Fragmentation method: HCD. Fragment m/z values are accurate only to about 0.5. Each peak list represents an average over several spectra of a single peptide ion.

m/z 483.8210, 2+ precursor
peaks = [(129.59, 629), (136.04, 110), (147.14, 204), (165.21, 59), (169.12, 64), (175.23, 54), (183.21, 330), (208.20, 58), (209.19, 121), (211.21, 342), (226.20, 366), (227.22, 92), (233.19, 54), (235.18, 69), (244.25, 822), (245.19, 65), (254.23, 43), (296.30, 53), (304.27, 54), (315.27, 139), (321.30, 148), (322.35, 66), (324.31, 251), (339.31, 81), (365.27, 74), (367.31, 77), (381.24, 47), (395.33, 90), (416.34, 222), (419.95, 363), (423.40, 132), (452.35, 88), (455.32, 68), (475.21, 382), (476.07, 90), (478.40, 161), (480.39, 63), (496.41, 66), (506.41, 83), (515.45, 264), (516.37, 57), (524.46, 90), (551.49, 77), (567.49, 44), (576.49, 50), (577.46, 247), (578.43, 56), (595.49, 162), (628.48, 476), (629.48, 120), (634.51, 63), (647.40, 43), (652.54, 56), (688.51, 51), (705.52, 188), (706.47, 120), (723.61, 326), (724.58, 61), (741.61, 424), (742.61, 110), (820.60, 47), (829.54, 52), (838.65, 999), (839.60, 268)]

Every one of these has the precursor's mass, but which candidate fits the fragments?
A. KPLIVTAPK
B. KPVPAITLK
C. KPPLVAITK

Best fit: A

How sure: almost certain, 99%
Peak identities:
838.65  y8
244.25  y2
628.48  y6
741.61  y7
475.21  prec-H2O 2+
226.20  b2
419.95  y8 2+
723.61  b7
839.60  y8 M+1
515.45  y5
416.34  y4
147.14  y1
705.52  b7-H2O
321.30  b3-H2O
315.27  y3
209.19  b2-NH3
629.48  y6 M+1
742.61  y7 M+1
452.35  b4
339.31  b3
551.49  b5
634.51  b6-H2O
208.20  b2-H2O
516.37  y5 M+1
652.54  b6